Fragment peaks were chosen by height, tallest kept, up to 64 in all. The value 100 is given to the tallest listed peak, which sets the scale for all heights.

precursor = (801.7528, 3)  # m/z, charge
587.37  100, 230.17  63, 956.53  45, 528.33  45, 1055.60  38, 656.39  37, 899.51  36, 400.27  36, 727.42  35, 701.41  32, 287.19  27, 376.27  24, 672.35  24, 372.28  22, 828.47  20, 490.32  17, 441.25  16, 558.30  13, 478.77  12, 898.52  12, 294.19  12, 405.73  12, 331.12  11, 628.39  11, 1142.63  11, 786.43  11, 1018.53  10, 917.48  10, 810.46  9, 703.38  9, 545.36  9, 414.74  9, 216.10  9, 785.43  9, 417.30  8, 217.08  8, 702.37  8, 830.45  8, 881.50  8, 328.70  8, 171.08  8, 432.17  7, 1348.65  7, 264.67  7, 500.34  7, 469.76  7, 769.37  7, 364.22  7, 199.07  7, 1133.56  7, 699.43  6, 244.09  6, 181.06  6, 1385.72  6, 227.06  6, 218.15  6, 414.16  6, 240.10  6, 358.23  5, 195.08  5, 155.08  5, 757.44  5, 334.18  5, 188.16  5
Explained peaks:
| m/z | ion |
|---|---|
| 587.37 | y3 |
| 230.17 | intact tag |
| 956.53 | b8 |
| 528.33 | b3 |
| 1055.60 | b9 |
| 656.39 | b4 |
| 899.51 | b7 |
| 400.27 | b2 |
| 727.42 | b5 |
| 701.41 | y4 |
| 287.19 | b1 |
| 376.27 | y1 |
| 372.28 | a2 |
| 828.47 | b6 |
| 490.32 | y2 |
| 294.19 | y3++ |
| 331.12 | internal SQD |
| 628.39 | a4 |
| 1142.63 | b10 |
| 1018.53 | y7 |
| 917.48 | y6 |
| 810.46 | b6-H2O |
| 216.10 | internal SQ |
| 217.08 | internal DT |
| 830.45 | y5 |
| 881.50 | b7-H2O |
| 432.17 | internal SQDT |
| 1348.65 | y10 |
| 500.34 | a3 |
| 199.07 | internal DT-H2O |
| 1133.56 | y8 |
| 699.43 | a5 |
| 244.09 | internal QD |
| 1385.72 | b12 |
Best candidate: [TMT6plex]-GIQQATAGVSQDTSENPNK[TMT6plex], probability 99%
Chemical formula: C94[13C]8H169N27[15N]2O37
Calculated monoisotopic mass: 2402.2443 Da
Explained intensity: 74%
Bonds covered: 18 of 18
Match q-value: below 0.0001
Protein: Glucocorticoid receptor (Nr3c1, P06536)
Residues: 518-536

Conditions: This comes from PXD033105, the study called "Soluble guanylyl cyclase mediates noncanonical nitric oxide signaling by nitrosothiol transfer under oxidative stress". Organisms in this study: Mus musculus and Rattus norvegicus. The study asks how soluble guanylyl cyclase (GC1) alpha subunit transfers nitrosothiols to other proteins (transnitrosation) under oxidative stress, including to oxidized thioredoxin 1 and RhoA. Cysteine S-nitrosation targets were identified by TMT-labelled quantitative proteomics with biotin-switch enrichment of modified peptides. Digested with trypsin. The mass spectrometer was Q Exactive HF.